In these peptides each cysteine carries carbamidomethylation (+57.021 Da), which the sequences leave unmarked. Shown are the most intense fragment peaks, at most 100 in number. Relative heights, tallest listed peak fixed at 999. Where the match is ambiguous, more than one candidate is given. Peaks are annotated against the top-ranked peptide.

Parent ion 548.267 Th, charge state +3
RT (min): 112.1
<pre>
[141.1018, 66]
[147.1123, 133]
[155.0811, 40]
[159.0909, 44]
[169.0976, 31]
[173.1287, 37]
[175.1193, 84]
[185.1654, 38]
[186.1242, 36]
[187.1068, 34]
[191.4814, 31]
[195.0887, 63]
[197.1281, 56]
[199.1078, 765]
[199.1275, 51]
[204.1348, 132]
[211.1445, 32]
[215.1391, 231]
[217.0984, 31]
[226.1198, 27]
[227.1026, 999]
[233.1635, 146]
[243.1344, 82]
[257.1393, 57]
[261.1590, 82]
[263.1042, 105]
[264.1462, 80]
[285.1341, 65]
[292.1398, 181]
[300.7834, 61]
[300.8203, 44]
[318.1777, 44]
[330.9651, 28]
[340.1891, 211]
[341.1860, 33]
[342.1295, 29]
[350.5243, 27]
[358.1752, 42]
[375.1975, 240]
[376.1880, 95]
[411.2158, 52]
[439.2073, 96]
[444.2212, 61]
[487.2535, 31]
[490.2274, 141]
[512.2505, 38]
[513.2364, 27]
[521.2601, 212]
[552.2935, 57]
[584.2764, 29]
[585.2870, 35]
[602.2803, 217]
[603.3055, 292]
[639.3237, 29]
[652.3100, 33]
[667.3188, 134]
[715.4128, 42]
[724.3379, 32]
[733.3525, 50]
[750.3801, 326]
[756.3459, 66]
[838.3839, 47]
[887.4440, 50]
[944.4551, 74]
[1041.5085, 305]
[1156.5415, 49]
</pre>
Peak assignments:
147.1123: y1
204.1348: y2
318.1777: y3
375.1975: y4
490.2274: y5
603.3055: y6
750.3801: y7
887.4440: y8
444.2212: y8++
944.4551: y9
1041.5085: y10
521.2601: y10++
1156.5415: y11
652.3100: y12++
227.1026: b2
340.1891: b3
487.2535: b4
602.2803: b5
756.3459: b7
186.1242: y2-H2O
187.1068: y2-NH3
358.1752: y4-NH3
733.3525: y7-NH3
512.2505: y10-H2O++
584.2764: b5-H2O
199.1078: a2
155.0811: internal PG
195.0887: internal GH
215.1391: internal EI-CO
233.1635: internal IF-CO
243.1344: internal EI
257.1393: internal HF-CO
261.1590: internal IF
263.1042: internal FD
285.1341: internal HF
292.1398: internal PGH
376.1880: internal IFD
439.2073: internal PGHF
552.2935: internal PGHFL
667.3188: internal PGHFLD
Candidate: PEIFDPGHFLDGNGK
Match confidence: near certain, 99%
Modified residues: none; Elemental formula: C75H107N19O23; Monoisotopic mass: 1641.7787 Da; Share of listed intensity explained: 85%; Cleavages seen: 13 of 14; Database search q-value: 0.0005; Termini: one end was not made by the enzyme; Residues the ladder does not order: P1-E2

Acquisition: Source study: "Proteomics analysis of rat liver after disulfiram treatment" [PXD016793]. Origin (species): Rattus norvegicus. Digested with trypsin. Run on Q Exactive, fragmented with HCD.